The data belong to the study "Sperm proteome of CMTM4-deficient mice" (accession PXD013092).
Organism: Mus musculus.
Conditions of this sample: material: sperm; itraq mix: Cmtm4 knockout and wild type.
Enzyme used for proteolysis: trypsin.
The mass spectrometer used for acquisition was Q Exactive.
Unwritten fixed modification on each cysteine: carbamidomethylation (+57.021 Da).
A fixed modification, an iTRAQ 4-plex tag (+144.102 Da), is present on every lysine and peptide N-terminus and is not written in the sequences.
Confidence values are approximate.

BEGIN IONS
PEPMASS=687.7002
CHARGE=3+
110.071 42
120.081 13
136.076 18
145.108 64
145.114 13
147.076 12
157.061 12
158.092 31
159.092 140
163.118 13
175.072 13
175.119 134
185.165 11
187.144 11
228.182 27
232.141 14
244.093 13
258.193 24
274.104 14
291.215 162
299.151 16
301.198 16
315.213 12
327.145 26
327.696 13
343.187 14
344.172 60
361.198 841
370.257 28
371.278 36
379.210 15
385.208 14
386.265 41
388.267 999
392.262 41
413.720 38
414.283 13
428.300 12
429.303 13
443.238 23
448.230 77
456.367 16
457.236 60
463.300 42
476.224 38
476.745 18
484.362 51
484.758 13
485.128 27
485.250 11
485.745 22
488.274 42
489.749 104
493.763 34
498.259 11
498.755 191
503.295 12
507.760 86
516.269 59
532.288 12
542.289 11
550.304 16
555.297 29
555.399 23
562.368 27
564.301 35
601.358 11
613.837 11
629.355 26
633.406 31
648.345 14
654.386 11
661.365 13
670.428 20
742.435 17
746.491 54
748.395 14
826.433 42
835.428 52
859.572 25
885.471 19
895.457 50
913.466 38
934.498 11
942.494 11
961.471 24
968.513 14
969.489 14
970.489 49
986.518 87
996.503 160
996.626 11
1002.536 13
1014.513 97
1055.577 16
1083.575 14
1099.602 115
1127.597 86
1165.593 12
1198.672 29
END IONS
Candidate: RFSFSGSTLVSSSADPK (confidence 0.99)
Mods: only the fixed ones
Formula: C85[13C]6H145N23[15N]2O29
Explained intensity: 50%
Cleavages seen: 11 of 16
Protein match: Neutral alpha-glucosidase AB (Ganab, Q8BHN3)
Residues: 864-880
Organism: Mus musculus
Precursor neutral mass: 2060.079 Da
Order not fixed by the main ion series: R1-S5, S13-A14
Ions assigned:
y1: 291.215
y2: 388.267
y3: 503.295
y5: 661.365
y6: 748.395
y7: 835.428
y8: 934.498
b5++: 385.208
b6: 826.433
b6++: 413.720
b7: 913.466
b7++: 457.236
b8: 1014.513
b8++: 507.760
b9: 1127.597
b9++: 564.301
b10++: 613.837
y2-H2O: 370.257
b7-H2O: 895.457
b7-H2O++: 448.230
b8-H2O: 996.503
b8-H2O++: 498.755
b9-H2O++: 555.297
b11-H2O++: 648.345
a7: 885.471
a8: 986.518
a9: 1099.602
internal-SS-CO: 147.076
internal-SS-H2O: 157.061
internal-SS: 175.072
internal-SAD: 274.104
imm(F): 120.081
tag ion: 145.108